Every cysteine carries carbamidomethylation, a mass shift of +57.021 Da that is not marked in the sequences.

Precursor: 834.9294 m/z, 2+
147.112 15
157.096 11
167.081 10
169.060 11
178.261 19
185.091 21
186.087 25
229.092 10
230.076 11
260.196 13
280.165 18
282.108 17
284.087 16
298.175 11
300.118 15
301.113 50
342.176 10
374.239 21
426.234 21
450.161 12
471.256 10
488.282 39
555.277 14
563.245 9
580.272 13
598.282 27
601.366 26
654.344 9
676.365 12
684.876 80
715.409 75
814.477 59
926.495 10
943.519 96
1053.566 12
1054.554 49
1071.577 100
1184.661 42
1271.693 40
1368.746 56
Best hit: ANDPSLQEVNLNNIK, 0.99
Modified residues: none
Mass error: -2.2 ppm
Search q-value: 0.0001
Order not fixed by the main ion series: A1-N2
Identified fragments: y1+ at 147.112; y2+ at 260.196; y3+ at 374.239; y4+ at 488.282; y5+ at 601.366; y6+ at 715.409; y7+ at 814.477; y8+ at 943.519; y9+ at 1071.577; y10+ at 1184.661; y11+ at 1271.693; y12+ at 1368.746; y12++ at 684.876; b2+ at 186.087; b3+ at 301.113; b6+ at 598.282; y4-NH3+ at 471.256; y8-NH3+ at 926.495; y9-H2O+ at 1053.566; y9-NH3+ at 1054.554; y12-NH3++ at 676.365; b2-NH3+ at 169.060; b3-NH3+ at 284.087; b6-H2O+ at 580.272; internal PS-CO at 157.096; internal PS-H2O at 167.081; internal PS at 185.091; internal NN at 229.092; internal ND at 230.076; internal PSL-H2O at 280.165; internal DPS-H2O at 282.108; internal PSL at 298.175; internal DPS at 300.118; internal NLN at 342.176; internal PSLQ at 426.234; internal PSLQE at 555.277; internal PSLQEV at 654.344

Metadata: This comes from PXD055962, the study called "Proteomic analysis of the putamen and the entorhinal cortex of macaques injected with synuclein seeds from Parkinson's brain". Experimental condition: organism: Papio (baboon). Enzyme used for proteolysis: trypsin. Instrument: Orbitrap Fusion Lumos (fragmentation by HCD).